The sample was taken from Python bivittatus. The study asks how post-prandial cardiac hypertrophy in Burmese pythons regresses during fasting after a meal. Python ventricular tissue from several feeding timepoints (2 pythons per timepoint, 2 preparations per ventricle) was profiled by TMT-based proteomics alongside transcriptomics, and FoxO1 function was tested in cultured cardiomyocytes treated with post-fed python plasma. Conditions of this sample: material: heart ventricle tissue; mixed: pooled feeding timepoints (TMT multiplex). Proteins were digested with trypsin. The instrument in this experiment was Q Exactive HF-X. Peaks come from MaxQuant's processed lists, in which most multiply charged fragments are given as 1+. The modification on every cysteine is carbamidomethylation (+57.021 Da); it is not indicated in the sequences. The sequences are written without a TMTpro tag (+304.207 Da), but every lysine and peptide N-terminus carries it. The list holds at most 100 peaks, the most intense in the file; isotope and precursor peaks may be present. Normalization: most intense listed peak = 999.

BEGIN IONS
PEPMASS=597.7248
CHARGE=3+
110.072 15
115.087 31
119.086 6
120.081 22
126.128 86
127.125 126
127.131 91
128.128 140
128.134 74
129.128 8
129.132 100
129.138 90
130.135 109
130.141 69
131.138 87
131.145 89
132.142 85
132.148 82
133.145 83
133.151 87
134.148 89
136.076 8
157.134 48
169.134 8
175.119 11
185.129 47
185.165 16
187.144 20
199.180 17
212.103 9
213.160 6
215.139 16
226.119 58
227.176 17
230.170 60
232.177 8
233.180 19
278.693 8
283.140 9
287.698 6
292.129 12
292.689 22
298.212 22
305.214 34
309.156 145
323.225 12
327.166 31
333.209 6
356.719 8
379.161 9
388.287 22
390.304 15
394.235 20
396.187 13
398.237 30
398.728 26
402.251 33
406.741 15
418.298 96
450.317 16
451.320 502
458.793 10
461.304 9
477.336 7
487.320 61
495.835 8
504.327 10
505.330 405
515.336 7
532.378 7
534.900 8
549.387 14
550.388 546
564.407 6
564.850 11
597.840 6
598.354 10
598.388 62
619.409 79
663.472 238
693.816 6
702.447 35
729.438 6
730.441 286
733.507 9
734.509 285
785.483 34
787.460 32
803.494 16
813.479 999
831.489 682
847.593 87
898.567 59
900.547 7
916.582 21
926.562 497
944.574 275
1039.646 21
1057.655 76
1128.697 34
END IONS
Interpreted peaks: reporter ion at 126.128; reporter ion at 127.125; reporter ion at 127.131; reporter ion at 128.128; reporter ion at 128.134; reporter ion at 129.128; reporter ion at 129.132; reporter ion at 129.138; reporter ion at 130.135; reporter ion at 130.141; reporter ion at 131.138; reporter ion at 131.145; reporter ion at 132.142; reporter ion at 132.148; reporter ion at 133.145; reporter ion at 133.151; reporter ion at 134.148; int. IA-CO at 157.134; int. IA at 185.129; int. IV-CO at 185.165; int. TL-CO at 187.144; int. LI-CO at 199.180; int. IV at 213.160; int. TL at 215.139; int. PQ at 226.119; int. LI at 227.176; int. LIA at 298.212; whole tag at 305.214; int. PQT-H2O at 309.156; int. PQT at 327.166; a1+ at 390.304; b1+ at 418.298; y1+ at 451.320; a2+ at 477.336; b2-H2O+ at 487.320; b2+ at 505.330; y2-H2O+ at 532.378; y2+ at 550.388; y3+ at 663.472; a4+ at 702.447; b4+ at 730.441; y4+ at 734.509; a5+ at 803.494; b5-H2O+ at 813.479; b5+ at 831.489; y5+ at 847.593; a6+ at 916.582; b6-H2O+ at 926.562; b6+ at 944.574; b7-H2O+ at 1039.646; b7+ at 1057.655; b8+ at 1128.697
Suggested sequence: LSPQTLIAIVK, high, 99%
Molecular formula: C71[13C]14H149N15[15N]4O21
Intensity explained: 89%
Backbone bonds with an ion: 9 of 10
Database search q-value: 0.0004
Observed mass: 1790.153 Da